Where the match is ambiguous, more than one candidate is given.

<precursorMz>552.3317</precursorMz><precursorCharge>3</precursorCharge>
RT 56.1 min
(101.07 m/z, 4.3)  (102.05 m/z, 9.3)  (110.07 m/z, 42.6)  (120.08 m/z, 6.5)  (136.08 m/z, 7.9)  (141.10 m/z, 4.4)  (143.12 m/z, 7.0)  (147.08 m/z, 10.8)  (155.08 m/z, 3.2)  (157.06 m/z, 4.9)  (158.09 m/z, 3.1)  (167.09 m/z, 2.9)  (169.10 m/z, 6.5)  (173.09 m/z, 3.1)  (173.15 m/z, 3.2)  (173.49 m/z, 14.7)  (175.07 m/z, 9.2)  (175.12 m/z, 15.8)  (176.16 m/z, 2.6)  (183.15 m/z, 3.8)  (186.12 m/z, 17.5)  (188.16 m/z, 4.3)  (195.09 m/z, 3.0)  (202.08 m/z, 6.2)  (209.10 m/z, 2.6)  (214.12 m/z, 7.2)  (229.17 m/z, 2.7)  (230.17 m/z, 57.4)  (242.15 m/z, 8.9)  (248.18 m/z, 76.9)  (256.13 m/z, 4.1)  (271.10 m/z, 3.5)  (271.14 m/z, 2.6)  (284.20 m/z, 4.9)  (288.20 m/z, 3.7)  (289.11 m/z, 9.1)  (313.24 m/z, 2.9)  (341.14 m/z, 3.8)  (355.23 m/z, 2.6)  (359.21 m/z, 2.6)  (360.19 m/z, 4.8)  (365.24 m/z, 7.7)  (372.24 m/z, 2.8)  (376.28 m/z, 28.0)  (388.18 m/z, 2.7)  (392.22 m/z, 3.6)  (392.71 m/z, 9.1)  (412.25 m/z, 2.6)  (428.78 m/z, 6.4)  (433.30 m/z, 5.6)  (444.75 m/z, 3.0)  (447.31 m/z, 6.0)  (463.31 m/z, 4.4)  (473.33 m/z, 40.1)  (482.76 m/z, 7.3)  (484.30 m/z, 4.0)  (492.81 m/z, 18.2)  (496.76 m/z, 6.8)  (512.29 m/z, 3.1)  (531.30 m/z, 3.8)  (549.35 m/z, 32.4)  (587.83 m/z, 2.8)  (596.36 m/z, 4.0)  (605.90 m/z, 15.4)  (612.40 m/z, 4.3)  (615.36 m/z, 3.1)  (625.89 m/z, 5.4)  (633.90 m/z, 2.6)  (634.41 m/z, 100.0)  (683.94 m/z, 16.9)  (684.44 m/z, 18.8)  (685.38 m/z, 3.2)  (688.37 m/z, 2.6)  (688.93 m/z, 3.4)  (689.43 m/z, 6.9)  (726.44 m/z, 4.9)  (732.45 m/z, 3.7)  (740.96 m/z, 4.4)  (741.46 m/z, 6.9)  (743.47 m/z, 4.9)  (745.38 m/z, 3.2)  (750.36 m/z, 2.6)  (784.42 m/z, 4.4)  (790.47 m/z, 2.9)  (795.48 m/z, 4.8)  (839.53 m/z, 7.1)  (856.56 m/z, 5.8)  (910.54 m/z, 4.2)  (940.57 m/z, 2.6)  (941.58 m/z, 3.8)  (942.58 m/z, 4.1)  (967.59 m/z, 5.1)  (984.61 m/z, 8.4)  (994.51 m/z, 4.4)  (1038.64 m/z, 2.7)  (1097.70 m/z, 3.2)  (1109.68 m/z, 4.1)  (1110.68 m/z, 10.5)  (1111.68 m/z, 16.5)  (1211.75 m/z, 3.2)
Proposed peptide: SSNVGLIQLNRPK[TMT6plex]
ID confidence: very high, 99%
Could also be: none
Formula: C69[13C]4H128N21[15N]O21 | Theoretical neutral mass: 1653.9729 Da | Mass error: +0.2 ppm | Intensity explained: 51% | Neutral mass: 1653.973 Da | Order not fixed by the main ion series: N10-R11
Identified fragments: 101.07: Imm-Q, 147.08: a2, 157.06: b2-H2O, 175.07: b2, 230.17: whole tag, 271.10: b3-H2O, 271.14: internal NVG, 284.20: internal GLI, 289.11: b3, 355.23: internal LIQ, 360.19: a4, 372.24: y4++, 376.28: y1, 388.18: b4, 412.25: internal GLIQ, 428.78: y5++, 473.33: y2, 484.30: y6-NH3++, 492.81: y6++, 512.29: internal QLNR, 549.35: y7++, 605.90: y8++, 612.40: y3-NH3, 625.89: y9-NH3++, 634.41: y9++, 683.94: y10++, 684.44: y10++ isotope, 726.44: y4-NH3, 732.45: y11-NH3++, 740.96: y11++, 741.46: y11++ isotope, 743.47: y4, 839.53: y5-NH3, 856.56: y5, 967.59: y6-NH3, 984.61: y6, 1097.70: y7

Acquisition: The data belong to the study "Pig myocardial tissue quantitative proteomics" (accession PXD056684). The sample is from Sus scrofa domesticus. Experimental condition: strain: Large White; material: myocardial tissue. Proteolysis: trypsin. The mass spectrometer used was Orbitrap Fusion, with HCD as the fragmentation method.